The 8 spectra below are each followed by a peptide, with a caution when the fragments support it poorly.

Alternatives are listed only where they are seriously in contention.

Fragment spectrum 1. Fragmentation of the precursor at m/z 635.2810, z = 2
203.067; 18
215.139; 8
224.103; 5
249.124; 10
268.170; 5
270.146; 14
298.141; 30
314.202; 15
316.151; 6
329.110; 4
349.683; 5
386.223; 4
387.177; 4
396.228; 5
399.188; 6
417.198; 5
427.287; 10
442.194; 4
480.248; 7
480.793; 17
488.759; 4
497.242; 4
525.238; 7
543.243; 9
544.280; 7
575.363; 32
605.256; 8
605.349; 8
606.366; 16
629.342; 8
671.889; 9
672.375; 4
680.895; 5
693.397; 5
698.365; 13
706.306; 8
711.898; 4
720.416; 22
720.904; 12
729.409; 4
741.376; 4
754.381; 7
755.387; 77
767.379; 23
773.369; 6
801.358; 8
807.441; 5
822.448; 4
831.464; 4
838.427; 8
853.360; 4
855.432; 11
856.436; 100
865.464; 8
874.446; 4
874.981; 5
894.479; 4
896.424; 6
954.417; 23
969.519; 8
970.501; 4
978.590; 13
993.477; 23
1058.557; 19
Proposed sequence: DSLTGS[Phospho]SDLYK[Label:2H(4)]
Match confidence: very likely
Peak labels:
203.067; 18 b2
215.139; 8 int. LT
224.103; 5 unassigned
249.124; 10 unassigned
268.170; 5 unassigned
270.146; 14 unassigned
298.141; 30 b3-H2O
314.202; 15 y2
316.151; 6 b3
329.110; 4 unassigned
349.683; 5 y6-H3PO4 2+
386.223; 4 unassigned
387.177; 4 unassigned
396.228; 5 unassigned
399.188; 6 b4-H2O
417.198; 5 b4
427.287; 10 y3
442.194; 4 unassigned
480.248; 7 unassigned
480.793; 17 unassigned
488.759; 4 unassigned
497.242; 4 unassigned
525.238; 7 y9-H2O 2+
543.243; 9 b6-H3PO4
544.280; 7 unassigned
575.363; 32 unassigned
605.256; 8 unassigned
605.349; 8 unassigned
606.366; 16 unassigned
629.342; 8 y5
671.889; 9 unassigned
672.375; 4 unassigned
680.895; 5 unassigned
693.397; 5 unassigned
698.365; 13 y6-H3PO4
706.306; 8 unassigned
711.898; 4 unassigned
720.416; 22 unassigned
720.904; 12 unassigned
729.409; 4 unassigned
741.376; 4 unassigned
754.381; 7 unassigned
755.387; 77 y7-H3PO4
767.379; 23 unassigned
773.369; 6 unassigned
801.358; 8 unassigned
807.441; 5 unassigned
822.448; 4 unassigned
831.464; 4 unassigned
838.427; 8 unassigned
853.360; 4 y7
855.432; 11 unassigned
856.436; 100 y8-H3PO4
865.464; 8 unassigned
874.446; 4 unassigned
874.981; 5 unassigned
894.479; 4 unassigned
896.424; 6 unassigned
954.417; 23 y8
969.519; 8 y9-H3PO4
970.501; 4 unassigned
978.590; 13 unassigned
993.477; 23 unassigned
1058.557; 19 unassigned

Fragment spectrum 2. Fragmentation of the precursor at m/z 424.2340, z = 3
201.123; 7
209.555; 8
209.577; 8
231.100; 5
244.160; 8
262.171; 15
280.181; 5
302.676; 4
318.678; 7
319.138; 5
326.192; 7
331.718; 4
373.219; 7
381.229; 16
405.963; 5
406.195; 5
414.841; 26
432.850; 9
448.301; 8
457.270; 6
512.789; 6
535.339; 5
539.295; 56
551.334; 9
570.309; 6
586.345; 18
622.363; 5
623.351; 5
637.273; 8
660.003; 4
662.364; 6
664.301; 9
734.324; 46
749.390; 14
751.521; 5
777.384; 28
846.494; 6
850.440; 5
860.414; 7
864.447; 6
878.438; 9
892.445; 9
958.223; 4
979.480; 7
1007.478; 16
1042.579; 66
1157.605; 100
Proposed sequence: LDER[Label:13C(6)]EAGITEK[Label:2H(4)]
Match confidence: near certain
Peak labels:
201.123; 7 a2
209.555; 8 unassigned
209.577; 8 unassigned
231.100; 5 int. TE
244.160; 8 unassigned
262.171; 15 y2-H2O
280.181; 5 y2
302.676; 4 unassigned
318.678; 7 unassigned
319.138; 5 unassigned
326.192; 7 unassigned
331.718; 4 unassigned
373.219; 7 unassigned
381.229; 16 y3
405.963; 5 unassigned
406.195; 5 unassigned
414.841; 26 unassigned
432.850; 9 unassigned
448.301; 8 unassigned
457.270; 6 y8 2+
512.789; 6 y9-H2O 2+
535.339; 5 unassigned
539.295; 56 unassigned
551.334; 9 y5
570.309; 6 unassigned
586.345; 18 unassigned
622.363; 5 unassigned
623.351; 5 unassigned
637.273; 8 unassigned
660.003; 4 unassigned
662.364; 6 unassigned
664.301; 9 unassigned
734.324; 46 unassigned
749.390; 14 a7
751.521; 5 unassigned
777.384; 28 b7
846.494; 6 unassigned
850.440; 5 unassigned
860.414; 7 unassigned
864.447; 6 unassigned
878.438; 9 unassigned
892.445; 9 unassigned
958.223; 4 unassigned
979.480; 7 unassigned
1007.478; 16 unassigned
1042.579; 66 y9
1157.605; 100 y10

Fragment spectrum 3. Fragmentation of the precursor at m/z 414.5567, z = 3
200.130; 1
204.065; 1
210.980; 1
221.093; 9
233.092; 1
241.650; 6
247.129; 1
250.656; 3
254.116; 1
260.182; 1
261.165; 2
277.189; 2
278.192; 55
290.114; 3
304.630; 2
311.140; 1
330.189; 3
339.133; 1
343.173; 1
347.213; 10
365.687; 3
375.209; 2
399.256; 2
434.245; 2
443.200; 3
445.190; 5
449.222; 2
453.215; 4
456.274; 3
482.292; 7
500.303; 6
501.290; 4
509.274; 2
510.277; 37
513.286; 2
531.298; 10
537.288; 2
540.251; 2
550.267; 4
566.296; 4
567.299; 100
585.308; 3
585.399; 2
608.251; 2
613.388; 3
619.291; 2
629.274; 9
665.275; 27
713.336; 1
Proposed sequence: R[Label:13C(6)]HVTLPSS[Phospho]PR[Label:13C(6)]
Match confidence: near certain
Peak labels:
200.130; 1 b3 2+
204.065; 1 unassigned
210.980; 1 unassigned
221.093; 9 unassigned
233.092; 1 unassigned
241.650; 6 b4-H2O 2+
247.129; 1 unassigned
250.656; 3 b4 2+
254.116; 1 unassigned
260.182; 1 y2-H2O
261.165; 2 y2-NH3
277.189; 2 unassigned
278.192; 55 y2
290.114; 3 unassigned
304.630; 2 unassigned
311.140; 1 unassigned
330.189; 3 unassigned
339.133; 1 unassigned
343.173; 1 unassigned
347.213; 10 y3-H3PO4
365.687; 3 unassigned
375.209; 2 unassigned
399.256; 2 b3
434.245; 2 y4-H3PO4
443.200; 3 unassigned
445.190; 5 y3
449.222; 2 unassigned
453.215; 4 unassigned
456.274; 3 unassigned
482.292; 7 b4-H2O
500.303; 6 b4
501.290; 4 unassigned
509.274; 2 unassigned
510.277; 37 unassigned
513.286; 2 unassigned
531.298; 10 y5-H3PO4
537.288; 2 unassigned
540.251; 2 unassigned
550.267; 4 unassigned
566.296; 4 unassigned
567.299; 100 unassigned
585.308; 3 unassigned
585.399; 2 unassigned
608.251; 2 unassigned
613.388; 3 b5
619.291; 2 unassigned
629.274; 9 y5
665.275; 27 unassigned
713.336; 1 unassigned

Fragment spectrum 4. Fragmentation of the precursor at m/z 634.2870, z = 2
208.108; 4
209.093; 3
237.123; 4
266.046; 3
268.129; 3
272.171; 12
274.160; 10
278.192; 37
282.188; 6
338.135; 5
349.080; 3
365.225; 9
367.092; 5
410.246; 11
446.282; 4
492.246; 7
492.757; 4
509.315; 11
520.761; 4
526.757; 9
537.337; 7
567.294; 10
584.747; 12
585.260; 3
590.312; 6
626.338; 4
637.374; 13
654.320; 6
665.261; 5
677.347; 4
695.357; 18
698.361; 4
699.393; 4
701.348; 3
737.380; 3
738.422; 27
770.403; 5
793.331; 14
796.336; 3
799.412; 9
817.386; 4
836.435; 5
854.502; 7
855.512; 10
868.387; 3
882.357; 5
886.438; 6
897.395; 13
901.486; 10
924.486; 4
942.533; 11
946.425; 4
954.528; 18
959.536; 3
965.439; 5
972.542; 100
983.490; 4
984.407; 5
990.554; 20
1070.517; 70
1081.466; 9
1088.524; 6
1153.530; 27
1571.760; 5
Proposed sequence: VSPSTSYT[Phospho]PSR[Label:13C(6)]
Match confidence: toss-up
Other candidates: VSPSTS[Phospho]YTPSR[Label:13C(6)] (long shot)
The peaks do not settle the modification site.
Peak labels, taking the likeliest candidate:
208.108; 4 unassigned
209.093; 3 unassigned
237.123; 4 unassigned
266.046; 3 unassigned
268.129; 3 unassigned
272.171; 12 unassigned
274.160; 10 unassigned
278.192; 37 unassigned
282.188; 6 unassigned
338.135; 5 unassigned
349.080; 3 unassigned
365.225; 9 y3
367.092; 5 unassigned
410.246; 11 unassigned
446.282; 4 unassigned
492.246; 7 y9-H3PO4 2+
492.757; 4 unassigned
509.315; 11 unassigned
520.761; 4 unassigned
526.757; 9 unassigned
537.337; 7 unassigned
567.294; 10 unassigned
584.747; 12 y10 2+
585.260; 3 unassigned
590.312; 6 unassigned
626.338; 4 unassigned
637.374; 13 unassigned
654.320; 6 unassigned
665.261; 5 unassigned
677.347; 4 unassigned
695.357; 18 unassigned
698.361; 4 y6-H3PO4
699.393; 4 unassigned
701.348; 3 unassigned
737.380; 3 unassigned
738.422; 27 unassigned
770.403; 5 unassigned
793.331; 14 unassigned
796.336; 3 y6
799.412; 9 y7-H3PO4
817.386; 4 unassigned
836.435; 5 unassigned
854.502; 7 unassigned
855.512; 10 unassigned
868.387; 3 unassigned
882.357; 5 unassigned
886.438; 6 y8-H3PO4
897.395; 13 y7
901.486; 10 unassigned
924.486; 4 unassigned
942.533; 11 unassigned
946.425; 4 unassigned
954.528; 18 unassigned
959.536; 3 unassigned
965.439; 5 unassigned
972.542; 100 unassigned
983.490; 4 y9-H3PO4
984.407; 5 y8
990.554; 20 unassigned
1070.517; 70 y10-H3PO4
1081.466; 9 y9
1088.524; 6 unassigned
1153.530; 27 unassigned
1571.760; 5 unassigned

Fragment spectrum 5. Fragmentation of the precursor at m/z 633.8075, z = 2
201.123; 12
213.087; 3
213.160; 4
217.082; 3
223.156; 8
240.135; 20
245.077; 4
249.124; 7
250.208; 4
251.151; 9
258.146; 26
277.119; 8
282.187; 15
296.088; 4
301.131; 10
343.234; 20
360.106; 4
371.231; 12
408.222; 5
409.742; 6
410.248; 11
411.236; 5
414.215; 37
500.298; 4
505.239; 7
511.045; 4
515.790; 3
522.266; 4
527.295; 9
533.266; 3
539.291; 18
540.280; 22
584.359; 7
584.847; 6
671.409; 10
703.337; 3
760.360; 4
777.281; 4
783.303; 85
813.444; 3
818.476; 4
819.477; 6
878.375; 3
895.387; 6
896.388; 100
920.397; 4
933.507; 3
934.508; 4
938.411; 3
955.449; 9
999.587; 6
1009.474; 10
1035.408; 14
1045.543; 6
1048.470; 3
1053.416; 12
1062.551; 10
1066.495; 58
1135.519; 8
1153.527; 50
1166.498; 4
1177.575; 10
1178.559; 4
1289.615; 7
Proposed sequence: ISGLIY[Phospho]EETR[Label:13C(6)]
Match confidence: near certain
Peak labels:
201.123; 12 b2
213.087; 3 unassigned
213.160; 4 unassigned
217.082; 3 unassigned
223.156; 8 unassigned
240.135; 20 b3-H2O
245.077; 4 unassigned
249.124; 7 unassigned
250.208; 4 unassigned
251.151; 9 unassigned
258.146; 26 b3
277.119; 8 unassigned
282.187; 15 y2
296.088; 4 unassigned
301.131; 10 unassigned
343.234; 20 a4
360.106; 4 unassigned
371.231; 12 b4
408.222; 5 unassigned
409.742; 6 unassigned
410.248; 11 unassigned
411.236; 5 y3
414.215; 37 unassigned
500.298; 4 unassigned
505.239; 7 y7 2+
511.045; 4 unassigned
515.790; 3 unassigned
522.266; 4 y4-H2O
527.295; 9 unassigned
533.266; 3 unassigned
539.291; 18 unassigned
540.280; 22 y4
584.359; 7 unassigned
584.847; 6 unassigned
671.409; 10 unassigned
703.337; 3 unassigned
760.360; 4 unassigned
777.281; 4 unassigned
783.303; 85 y5
813.444; 3 unassigned
818.476; 4 unassigned
819.477; 6 unassigned
878.375; 3 y6-H2O
895.387; 6 unassigned
896.388; 100 y6
920.397; 4 unassigned
933.507; 3 unassigned
934.508; 4 unassigned
938.411; 3 unassigned
955.449; 9 unassigned
999.587; 6 unassigned
1009.474; 10 y7
1035.408; 14 unassigned
1045.543; 6 unassigned
1048.470; 3 unassigned
1053.416; 12 unassigned
1062.551; 10 unassigned
1066.495; 58 y8
1135.519; 8 y9-H2O
1153.527; 50 y9
1166.498; 4 unassigned
1177.575; 10 unassigned
1178.559; 4 unassigned
1289.615; 7 unassigned

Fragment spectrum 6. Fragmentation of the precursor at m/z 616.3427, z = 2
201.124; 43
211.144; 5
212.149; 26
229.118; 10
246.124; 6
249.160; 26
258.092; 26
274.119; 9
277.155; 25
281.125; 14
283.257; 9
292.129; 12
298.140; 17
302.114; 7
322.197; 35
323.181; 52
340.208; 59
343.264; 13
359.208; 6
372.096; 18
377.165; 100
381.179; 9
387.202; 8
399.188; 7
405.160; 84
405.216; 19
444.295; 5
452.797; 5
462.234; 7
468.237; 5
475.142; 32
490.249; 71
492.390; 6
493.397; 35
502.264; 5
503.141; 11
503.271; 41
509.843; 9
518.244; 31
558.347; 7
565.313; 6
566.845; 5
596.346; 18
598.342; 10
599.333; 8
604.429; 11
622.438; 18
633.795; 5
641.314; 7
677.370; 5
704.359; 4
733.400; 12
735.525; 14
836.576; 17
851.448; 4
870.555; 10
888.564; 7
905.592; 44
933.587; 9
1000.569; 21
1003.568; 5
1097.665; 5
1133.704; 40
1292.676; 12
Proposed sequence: DIS[Phospho]TLEPLK[Label:2H(4)]K[Label:2H(4)]
Match confidence: likely
Other candidates: DLS[Phospho]TIEPLK[Label:2H(4)]K[Label:2H(4)] (long shot)
Leucine and isoleucine cannot be told apart here.
Peak labels, taking the likeliest candidate:
201.124; 43 a2
211.144; 5 unassigned
212.149; 26 unassigned
229.118; 10 b2
246.124; 6 unassigned
249.160; 26 unassigned
258.092; 26 unassigned
274.119; 9 unassigned
277.155; 25 unassigned
281.125; 14 unassigned
283.257; 9 y2
292.129; 12 unassigned
298.140; 17 b3-H3PO4
302.114; 7 unassigned
322.197; 35 unassigned
323.181; 52 unassigned
340.208; 59 unassigned
343.264; 13 int. PLK[Label:2H(4)]
359.208; 6 unassigned
372.096; 18 unassigned
377.165; 100 unassigned
381.179; 9 unassigned
387.202; 8 unassigned
399.188; 7 b4-H3PO4
405.160; 84 unassigned
405.216; 19 unassigned
444.295; 5 unassigned
452.797; 5 unassigned
462.234; 7 unassigned
468.237; 5 unassigned
475.142; 32 unassigned
490.249; 71 unassigned
492.390; 6 unassigned
493.397; 35 y4
502.264; 5 unassigned
503.141; 11 unassigned
503.271; 41 unassigned
509.843; 9 y9-H3PO4 2+
518.244; 31 unassigned
558.347; 7 unassigned
565.313; 6 unassigned
566.845; 5 unassigned
596.346; 18 unassigned
598.342; 10 unassigned
599.333; 8 unassigned
604.429; 11 y5-H2O
622.438; 18 y5
633.795; 5 unassigned
641.314; 7 b6-H3PO4
677.370; 5 unassigned
704.359; 4 unassigned
733.400; 12 unassigned
735.525; 14 y6
836.576; 17 y7
851.448; 4 b8-H3PO4
870.555; 10 unassigned
888.564; 7 unassigned
905.592; 44 y8-H3PO4
933.587; 9 unassigned
1000.569; 21 unassigned
1003.568; 5 y8
1097.665; 5 unassigned
1133.704; 40 unassigned
1292.676; 12 unassigned

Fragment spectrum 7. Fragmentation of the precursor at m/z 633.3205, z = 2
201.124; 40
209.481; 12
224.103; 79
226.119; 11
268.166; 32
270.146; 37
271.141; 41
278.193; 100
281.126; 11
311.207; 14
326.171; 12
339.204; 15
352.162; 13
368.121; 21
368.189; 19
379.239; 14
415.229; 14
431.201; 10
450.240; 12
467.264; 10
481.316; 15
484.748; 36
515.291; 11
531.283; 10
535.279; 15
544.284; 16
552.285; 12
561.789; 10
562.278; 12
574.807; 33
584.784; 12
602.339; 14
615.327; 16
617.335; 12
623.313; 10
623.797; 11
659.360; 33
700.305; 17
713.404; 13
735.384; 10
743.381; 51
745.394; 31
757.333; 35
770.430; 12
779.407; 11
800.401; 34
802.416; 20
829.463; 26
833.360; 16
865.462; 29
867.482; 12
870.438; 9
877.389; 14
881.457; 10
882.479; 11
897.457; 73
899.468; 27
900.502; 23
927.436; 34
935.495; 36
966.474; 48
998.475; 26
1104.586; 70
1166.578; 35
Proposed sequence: GPLAGLGPGS[Phospho]TPR[Label:13C(6)]
Match confidence: likely
Other candidates: GPLAGLGPGST[Phospho]PR[Label:13C(6)] (long shot)
The peaks do not settle the modification site.
Peak labels, taking the likeliest candidate:
201.124; 40 unassigned
209.481; 12 unassigned
224.103; 79 unassigned
226.119; 11 unassigned
268.166; 32 b3
270.146; 37 unassigned
271.141; 41 unassigned
278.193; 100 y2
281.126; 11 unassigned
311.207; 14 a4
326.171; 12 unassigned
339.204; 15 b4
352.162; 13 unassigned
368.121; 21 unassigned
368.189; 19 unassigned
379.239; 14 y3
415.229; 14 y9-H3PO4 2+
431.201; 10 unassigned
450.240; 12 unassigned
467.264; 10 unassigned
481.316; 15 unassigned
484.748; 36 unassigned
515.291; 11 unassigned
531.283; 10 unassigned
535.279; 15 unassigned
544.284; 16 unassigned
552.285; 12 unassigned
561.789; 10 unassigned
562.278; 12 unassigned
574.807; 33 unassigned
584.784; 12 unassigned
602.339; 14 y6-H3PO4
615.327; 16 unassigned
617.335; 12 unassigned
623.313; 10 unassigned
623.797; 11 unassigned
659.360; 33 y7-H3PO4
700.305; 17 y6
713.404; 13 unassigned
735.384; 10 unassigned
743.381; 51 unassigned
745.394; 31 unassigned
757.333; 35 y7
770.430; 12 unassigned
779.407; 11 unassigned
800.401; 34 unassigned
802.416; 20 unassigned
829.463; 26 y9-H3PO4
833.360; 16 unassigned
865.462; 29 unassigned
867.482; 12 unassigned
870.438; 9 unassigned
877.389; 14 unassigned
881.457; 10 unassigned
882.479; 11 unassigned
897.457; 73 unassigned
899.468; 27 unassigned
900.502; 23 y10-H3PO4
927.436; 34 y9
935.495; 36 unassigned
966.474; 48 unassigned
998.475; 26 y10
1104.586; 70 unassigned
1166.578; 35 unassigned

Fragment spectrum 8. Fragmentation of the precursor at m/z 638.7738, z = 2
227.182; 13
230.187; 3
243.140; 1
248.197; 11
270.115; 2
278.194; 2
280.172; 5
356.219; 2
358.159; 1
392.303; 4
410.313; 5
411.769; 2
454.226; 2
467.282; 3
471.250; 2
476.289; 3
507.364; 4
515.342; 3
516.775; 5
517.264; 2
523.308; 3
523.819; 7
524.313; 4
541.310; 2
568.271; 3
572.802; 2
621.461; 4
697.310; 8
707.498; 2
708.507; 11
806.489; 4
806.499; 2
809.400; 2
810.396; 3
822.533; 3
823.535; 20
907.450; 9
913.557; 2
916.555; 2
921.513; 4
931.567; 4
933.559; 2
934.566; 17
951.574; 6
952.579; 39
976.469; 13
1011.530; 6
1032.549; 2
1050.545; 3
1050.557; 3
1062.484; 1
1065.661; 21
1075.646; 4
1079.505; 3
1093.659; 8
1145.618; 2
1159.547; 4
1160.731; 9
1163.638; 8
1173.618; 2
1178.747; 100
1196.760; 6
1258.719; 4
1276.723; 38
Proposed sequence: TTS[Phospho]PLEEEER[Label:13C(6)]
Match confidence: toss-up
Other candidates: TT[Phospho]SPLEEEER[Label:13C(6)] (long shot)
The peaks do not settle the modification site.
Peak labels, taking the likeliest candidate:
227.182; 13 unassigned
230.187; 3 unassigned
243.140; 1 unassigned
248.197; 11 unassigned
270.115; 2 unassigned
278.194; 2 unassigned
280.172; 5 unassigned
356.219; 2 unassigned
358.159; 1 unassigned
392.303; 4 unassigned
410.313; 5 unassigned
411.769; 2 unassigned
454.226; 2 y7 2+
467.282; 3 unassigned
471.250; 2 unassigned
476.289; 3 unassigned
507.364; 4 unassigned
515.342; 3 unassigned
516.775; 5 unassigned
517.264; 2 unassigned
523.308; 3 unassigned
523.819; 7 unassigned
524.313; 4 unassigned
541.310; 2 unassigned
568.271; 3 y4
572.802; 2 unassigned
621.461; 4 unassigned
697.310; 8 y5
707.498; 2 unassigned
708.507; 11 unassigned
806.489; 4 unassigned
806.499; 2 unassigned
809.400; 2 unassigned
810.396; 3 y6
822.533; 3 unassigned
823.535; 20 unassigned
907.450; 9 y7
913.557; 2 unassigned
916.555; 2 unassigned
921.513; 4 unassigned
931.567; 4 unassigned
933.559; 2 unassigned
934.566; 17 unassigned
951.574; 6 unassigned
952.579; 39 unassigned
976.469; 13 y8-H3PO4
1011.530; 6 unassigned
1032.549; 2 unassigned
1050.545; 3 unassigned
1050.557; 3 unassigned
1062.484; 1 unassigned
1065.661; 21 unassigned
1075.646; 4 unassigned
1079.505; 3 unassigned
1093.659; 8 unassigned
1145.618; 2 unassigned
1159.547; 4 unassigned
1160.731; 9 unassigned
1163.638; 8 unassigned
1173.618; 2 unassigned
1178.747; 100 unassigned
1196.760; 6 unassigned
1258.719; 4 unassigned
1276.723; 38 unassigned

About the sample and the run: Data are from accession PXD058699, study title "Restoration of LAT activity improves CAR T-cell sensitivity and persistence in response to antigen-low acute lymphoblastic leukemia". organism=Homo sapiens. Digestion enzyme: trypsin. The instrument used was Q Exactive HF-X. The peak lists were processed by MaxQuant, which moves fragments of known charge to their 1+ m/z.